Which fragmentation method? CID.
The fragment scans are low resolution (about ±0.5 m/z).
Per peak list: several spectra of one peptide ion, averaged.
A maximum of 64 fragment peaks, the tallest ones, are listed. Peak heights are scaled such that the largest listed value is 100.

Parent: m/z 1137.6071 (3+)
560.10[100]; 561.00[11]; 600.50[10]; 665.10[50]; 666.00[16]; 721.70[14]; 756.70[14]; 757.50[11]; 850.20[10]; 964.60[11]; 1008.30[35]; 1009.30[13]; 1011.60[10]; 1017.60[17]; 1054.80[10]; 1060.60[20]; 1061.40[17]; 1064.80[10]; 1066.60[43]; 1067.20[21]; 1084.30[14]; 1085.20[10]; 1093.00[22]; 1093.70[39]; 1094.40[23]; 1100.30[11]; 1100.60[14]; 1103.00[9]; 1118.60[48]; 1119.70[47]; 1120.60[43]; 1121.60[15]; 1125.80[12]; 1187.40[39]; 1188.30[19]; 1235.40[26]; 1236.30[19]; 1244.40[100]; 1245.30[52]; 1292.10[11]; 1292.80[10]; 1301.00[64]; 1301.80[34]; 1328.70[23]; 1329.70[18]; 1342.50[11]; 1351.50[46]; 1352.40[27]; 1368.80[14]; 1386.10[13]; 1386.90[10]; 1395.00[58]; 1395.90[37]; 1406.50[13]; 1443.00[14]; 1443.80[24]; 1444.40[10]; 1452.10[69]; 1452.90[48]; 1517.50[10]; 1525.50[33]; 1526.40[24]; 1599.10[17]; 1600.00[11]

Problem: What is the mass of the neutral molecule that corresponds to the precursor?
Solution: The value is 3409.799 Da, the product of (m/z − 1.00728) and 3.

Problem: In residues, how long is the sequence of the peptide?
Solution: 33 residues long.

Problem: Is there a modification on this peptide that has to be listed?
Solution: The answer is no.

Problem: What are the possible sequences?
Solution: LTFFNSTLNTSGLSTQGEALPIPGAHRPGVVTK [0.99]

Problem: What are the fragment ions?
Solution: 1244.40 (y25++); 560.10 (y11++); 1452.10 (y29++); 1301.00 (y26++); 1395.00 (y28++); 665.10 (y13++); 1118.60 (y11); 1351.50 (y27++); 1066.60 (y31+++); 1187.40 (y24++); 1008.30 (y20++); 1525.50 (y30++); 1328.70 (y13); 1093.00 (y22++); 1329.70 (y13 iso1); 1599.10 (y31++); 1084.30 (y22-H2O++); 721.70 (y14++); 1100.60 (y11-H2O); 1406.50 (b27++); 964.60 (y9 or y19++); 1064.80 (y21++); 600.50 (y6); 850.20 (y17++)

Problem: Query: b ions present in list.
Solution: b27.

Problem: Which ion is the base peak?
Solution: At m/z 1244.40 the ion is y25++, which denotes the last 25 residues (NTSGLSTQGEALPIPGAHRPGVVTK), charge 2+.

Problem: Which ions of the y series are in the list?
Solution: y6, y11, y13, y14, y17, y20, y21, y22, y24, y25, y26, y27, y28, y29, y30 and y31.